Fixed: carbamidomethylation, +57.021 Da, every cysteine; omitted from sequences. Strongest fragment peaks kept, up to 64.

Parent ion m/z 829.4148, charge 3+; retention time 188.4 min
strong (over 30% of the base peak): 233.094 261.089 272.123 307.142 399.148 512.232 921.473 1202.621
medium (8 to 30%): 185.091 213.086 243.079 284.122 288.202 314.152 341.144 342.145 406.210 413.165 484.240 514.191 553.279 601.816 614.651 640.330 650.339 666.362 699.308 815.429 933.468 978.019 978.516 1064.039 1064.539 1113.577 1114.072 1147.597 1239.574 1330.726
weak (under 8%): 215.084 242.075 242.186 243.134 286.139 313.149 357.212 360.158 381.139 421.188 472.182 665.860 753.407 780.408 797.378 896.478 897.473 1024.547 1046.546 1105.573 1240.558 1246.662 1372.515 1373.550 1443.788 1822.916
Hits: {"EMVGDLPDADIKPPENVLFVCK": "99%"}
Share of listed intensity explained: 79%
Bond coverage: 13 of 21
Source protein: Peptidyl-prolyl cis-trans isomerase-like 4 (PPIL4, Q8WUA2)
Position in protein: 225-246
Taxon: Homo sapiens
Order not shown by the fragments: E1-M2, G4-D5, P7-D8, A9-D10, P14-V17, C21-K22
Labelled peaks: y10 (1202.621), y16++ (921.473), VGD internal (272.123), PDAD internal (399.148), a2 (233.094), b2 (261.089), PDADI internal (512.232), y2 (307.142), PD-CO internal (185.091), y19++ isotope (1064.539), y10++ (601.816), PDADIK internal (640.330), y20++ isotope (1114.072), PD internal (213.086), b5-H2O (514.191), b3-H2O (342.145), PEN internal (341.144), y5 (666.362), y19++ (1064.039), y11 (1330.726), y17++ isotope (978.516), y20++ (1113.577), y4 (553.279), y3 (406.210), y17++ (978.019), PDA internal (284.122), y14++ (815.429), b2-H2O (243.079), y9 (1105.573), y11++ (665.860), DIK internal (357.212), y12 (1443.788), b3 (360.158), IK internal (242.186), GDL internal (286.139)

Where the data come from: Species sampled: Homo sapiens. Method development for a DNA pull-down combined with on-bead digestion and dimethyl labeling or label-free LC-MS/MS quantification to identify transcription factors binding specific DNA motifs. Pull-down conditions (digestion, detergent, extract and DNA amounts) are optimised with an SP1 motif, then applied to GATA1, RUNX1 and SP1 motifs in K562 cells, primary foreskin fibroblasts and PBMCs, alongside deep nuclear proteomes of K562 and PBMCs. Conditions of this sample: strain: K562; treatment: none (nuclear proteome); extract: nuclear extract, FASP digest; method: label-free, UPS2 spike-in. Fragmentation by HCD.